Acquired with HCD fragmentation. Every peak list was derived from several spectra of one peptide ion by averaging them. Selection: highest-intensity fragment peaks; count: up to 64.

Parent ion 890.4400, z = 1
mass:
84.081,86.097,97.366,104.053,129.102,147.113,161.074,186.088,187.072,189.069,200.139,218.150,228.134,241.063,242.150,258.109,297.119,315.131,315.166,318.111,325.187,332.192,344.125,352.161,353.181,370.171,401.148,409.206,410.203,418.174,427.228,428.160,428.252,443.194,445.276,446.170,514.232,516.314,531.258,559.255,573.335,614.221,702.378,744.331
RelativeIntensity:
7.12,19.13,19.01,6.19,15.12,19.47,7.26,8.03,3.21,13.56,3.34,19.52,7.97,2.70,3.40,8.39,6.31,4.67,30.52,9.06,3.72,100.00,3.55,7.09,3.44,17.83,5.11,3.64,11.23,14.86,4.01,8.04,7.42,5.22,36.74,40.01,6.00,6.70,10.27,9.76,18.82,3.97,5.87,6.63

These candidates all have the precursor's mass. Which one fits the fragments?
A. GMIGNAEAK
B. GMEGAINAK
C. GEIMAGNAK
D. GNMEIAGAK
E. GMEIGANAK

Choose B, GMEGAINAK. Count the b and y ions that match: 5 for A, 12 for B, 6 for C, 3 for D and 9 for E.

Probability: 99%
Fragment matches: immonium K-NH3 at 84.081, immonium L/I at 86.097, immonium M at 104.053, y1-H2O at 129.102, y1 at 147.113, a2 at 161.074, internal NA at 186.088, internal EG at 187.072, b2 at 189.069, y2-H2O at 200.139, y2 at 218.150, internal IN at 228.134, internal GAI at 242.150, internal EGA at 258.109, b3 at 318.111, y3 at 332.192, a5 at 418.174, b5-H2O at 428.160, y4-NH3 at 428.252, y4 at 445.276, b5 at 446.170, y5 at 516.314, a6 at 531.258, b6 at 559.255, y6 at 573.335, y7 at 702.378, b8 at 744.331